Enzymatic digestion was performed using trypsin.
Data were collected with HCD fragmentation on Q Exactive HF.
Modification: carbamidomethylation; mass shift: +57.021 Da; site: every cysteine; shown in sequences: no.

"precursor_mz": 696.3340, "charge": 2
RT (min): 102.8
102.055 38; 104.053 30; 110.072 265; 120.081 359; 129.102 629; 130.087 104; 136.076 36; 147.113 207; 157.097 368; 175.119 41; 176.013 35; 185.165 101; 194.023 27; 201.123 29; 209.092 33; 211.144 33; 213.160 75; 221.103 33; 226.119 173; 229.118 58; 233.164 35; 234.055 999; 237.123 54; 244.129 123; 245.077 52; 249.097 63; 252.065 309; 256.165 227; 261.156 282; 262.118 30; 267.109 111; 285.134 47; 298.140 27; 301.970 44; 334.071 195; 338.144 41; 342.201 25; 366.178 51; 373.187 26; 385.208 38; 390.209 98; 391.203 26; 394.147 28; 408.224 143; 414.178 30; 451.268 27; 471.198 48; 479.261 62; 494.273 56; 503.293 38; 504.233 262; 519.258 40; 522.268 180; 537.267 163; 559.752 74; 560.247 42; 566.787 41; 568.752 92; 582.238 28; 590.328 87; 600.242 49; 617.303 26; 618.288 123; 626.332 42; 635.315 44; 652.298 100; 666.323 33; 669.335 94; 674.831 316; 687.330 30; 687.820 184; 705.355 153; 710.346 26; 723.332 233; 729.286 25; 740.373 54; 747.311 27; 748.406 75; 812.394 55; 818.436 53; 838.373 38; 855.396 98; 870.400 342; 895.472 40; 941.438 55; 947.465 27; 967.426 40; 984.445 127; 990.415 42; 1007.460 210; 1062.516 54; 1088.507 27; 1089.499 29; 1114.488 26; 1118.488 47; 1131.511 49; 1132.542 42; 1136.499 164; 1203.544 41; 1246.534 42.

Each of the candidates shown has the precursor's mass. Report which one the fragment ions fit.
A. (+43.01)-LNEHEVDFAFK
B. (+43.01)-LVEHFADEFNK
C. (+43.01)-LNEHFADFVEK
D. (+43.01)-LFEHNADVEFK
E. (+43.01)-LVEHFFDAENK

B ((+43.01)-LVEHFADEFNK). Series b and y, matched ions: 3 for A, 21 for B, 3 for C, 4 for D and 15 for E.

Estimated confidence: highly likely, 90%
Assigned peaks: 102.055 (Imm-E), 110.072 (Imm-H), 120.081 (Imm-F), 129.102 (a1), 130.087 (y1-NH3), 147.113 (y1), 157.097 (b1), 201.123 (int VE-CO), 229.118 (int VE), 244.129 (y2-NH3), 245.077 (int DE), 249.097 (int EH-H2O), 256.165 (b2), 261.156 (y2), 262.118 (int FN), 267.109 (int EH), 285.134 (int HF), 366.178 (int VEH), 385.208 (b3), 408.224 (y3), 414.178 (int EHF), 471.198 (int HFAD), 494.273 (a4), 504.233 (y8 2+), 519.258 (y4-H2O), 522.268 (b4), 537.267 (y4), 559.752 (y9-H2O 2+), 560.247 (y9-NH3 2+), 568.752 (y9 2+), 618.288 (y10 2+), 652.298 (y5), 669.335 (b5), 687.330 (precursor-H2O 2+), 687.820 (precursor-NH3 2+), 723.332 (y6), 740.373 (b6), 855.396 (b7), 870.400 (y7), 984.445 (b8), 1007.460 (y8), 1118.488 (y9-H2O), 1131.511 (b9), 1136.499 (y9)